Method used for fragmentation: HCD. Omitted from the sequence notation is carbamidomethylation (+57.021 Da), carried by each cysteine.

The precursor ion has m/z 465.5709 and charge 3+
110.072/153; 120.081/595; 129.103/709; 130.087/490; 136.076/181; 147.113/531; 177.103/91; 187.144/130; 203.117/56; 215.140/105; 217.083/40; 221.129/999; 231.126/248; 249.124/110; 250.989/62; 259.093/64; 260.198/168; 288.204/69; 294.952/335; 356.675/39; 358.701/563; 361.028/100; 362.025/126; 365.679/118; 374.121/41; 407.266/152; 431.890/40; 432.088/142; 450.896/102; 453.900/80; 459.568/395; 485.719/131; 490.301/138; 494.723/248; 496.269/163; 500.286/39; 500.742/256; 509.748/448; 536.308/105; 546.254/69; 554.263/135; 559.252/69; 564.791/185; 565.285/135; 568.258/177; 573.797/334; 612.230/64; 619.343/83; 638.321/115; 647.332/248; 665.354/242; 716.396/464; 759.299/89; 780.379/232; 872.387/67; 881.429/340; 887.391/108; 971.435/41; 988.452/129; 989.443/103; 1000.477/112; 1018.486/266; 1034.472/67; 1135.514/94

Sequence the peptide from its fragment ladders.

The neutral mass calculated from the precursor m/z 465.5709 and charge 3+ is 1393.691 Da.

y series, read from the C-terminus, starting from water plus a proton (19.018):
y1 147.113: +128.095 = K
y2 260.198: +113.085 = L/I
y3 407.266: +147.068 = F
y4 536.308: +129.042 = E
y5 665.354: +129.046 = E
y6 780.379: +115.025 = D
y7 881.429: +101.050 = T
y8 1018.486: +137.057 = H
Step from the last y ion to MH+: 376.21 = a gap, left open

The b-ion series, read from the N-terminus, with a start of 1.007 (one proton):
b2 249.124: +248.117 = a gap that may be F + T (this step gives no order)
b 1135.514: +886.390 = a gap, left open
From: last b ion; to: whole peptide (MH+ - H2O); difference: 241.17 = a gap that may be K + L/I (this step gives no order)

Between the cleavages of b 249.124 and y 1018.486, by the precursor mass: 128.10 = K

Putting the steps together: {248.117}KHTDEEFLK. This is not a full sequence. Read L as L or I.

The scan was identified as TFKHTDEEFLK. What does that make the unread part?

TF weighs 248.116, for the gap of 248.117.
The whole peptide comes to 1393.688 Da, against 1393.691 measured.

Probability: 99%
Annotated peaks: 147.113 [y1]; 260.198 [y2]; 407.266 [y3]; 536.308 [y4]; 665.354 [y5]; 780.379 [y6]; 881.429 [y7]; 1018.486 [y8]; 509.748 [y8^2]; 573.797 [y9^2]; 647.332 [y10^2]; 431.890 [y10^3]; 249.124 [b2]; 365.679 [b6^2]; 494.723 [b8^2]; 1135.514 [b9]; 568.258 [b9^2]; 129.103 [y1-H2O]; 130.087 [y1-NH3]; 1000.477 [y8-H2O]; 500.742 [y8-H2O^2]; 564.791 [y9-H2O^2]; 565.285 [y9-NH3^2]; 638.321 [y10-H2O^2]; 496.269 [b4-H2O]; 356.675 [b6-H2O^2]; 485.719 [b8-H2O^2]; 559.252 [b9-H2O^2]; 221.129 [a2]; 459.568 [parent-H2O^3]; 217.083 [int(TD)]; 259.093 [int(EE)]; 374.121 [int(DEE)]; 110.072 [immonium H]; 120.081 [immonium F]